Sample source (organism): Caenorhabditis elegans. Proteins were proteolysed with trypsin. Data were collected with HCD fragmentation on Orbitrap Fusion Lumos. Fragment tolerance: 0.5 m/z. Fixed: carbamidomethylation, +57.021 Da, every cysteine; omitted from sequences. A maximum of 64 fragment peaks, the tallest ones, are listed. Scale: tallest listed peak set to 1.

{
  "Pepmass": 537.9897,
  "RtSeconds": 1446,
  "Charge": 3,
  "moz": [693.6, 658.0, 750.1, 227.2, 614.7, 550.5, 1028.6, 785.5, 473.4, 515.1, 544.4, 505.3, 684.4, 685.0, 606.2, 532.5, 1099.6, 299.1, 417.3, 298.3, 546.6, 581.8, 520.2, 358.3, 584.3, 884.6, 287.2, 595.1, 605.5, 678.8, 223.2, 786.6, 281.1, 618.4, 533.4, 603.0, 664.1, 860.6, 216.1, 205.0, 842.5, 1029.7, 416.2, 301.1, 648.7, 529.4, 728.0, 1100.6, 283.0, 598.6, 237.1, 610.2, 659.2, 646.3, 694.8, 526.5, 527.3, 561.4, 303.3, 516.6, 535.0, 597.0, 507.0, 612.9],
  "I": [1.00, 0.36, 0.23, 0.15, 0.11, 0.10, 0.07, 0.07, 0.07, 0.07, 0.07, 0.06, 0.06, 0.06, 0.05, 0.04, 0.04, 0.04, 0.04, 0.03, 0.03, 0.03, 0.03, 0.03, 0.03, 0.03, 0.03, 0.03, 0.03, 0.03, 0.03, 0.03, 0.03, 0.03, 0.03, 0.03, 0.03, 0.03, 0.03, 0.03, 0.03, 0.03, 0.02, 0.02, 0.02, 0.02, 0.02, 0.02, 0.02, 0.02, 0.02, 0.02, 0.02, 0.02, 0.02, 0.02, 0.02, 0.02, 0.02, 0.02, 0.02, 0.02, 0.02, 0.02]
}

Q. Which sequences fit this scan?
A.
- LLASQAGSVKLAGLGAR - 99%

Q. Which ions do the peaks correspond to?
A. 473.4 [y5], 544.4 [y6], 785.5 [y8], 884.6 [y9], 1028.6 [y11], 550.5 [y12++], 614.7 [y13++], 658.0 [y14++], 693.6 [y15++], 750.1 [y16++], 227.2 [b2], 298.3 [b3], 584.3 [b6], 786.6 [y8 13C], 1029.7 [y11 13C]

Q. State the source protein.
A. Aminomethyltransferase (gcst-1, Q22968), residues 241 to 257.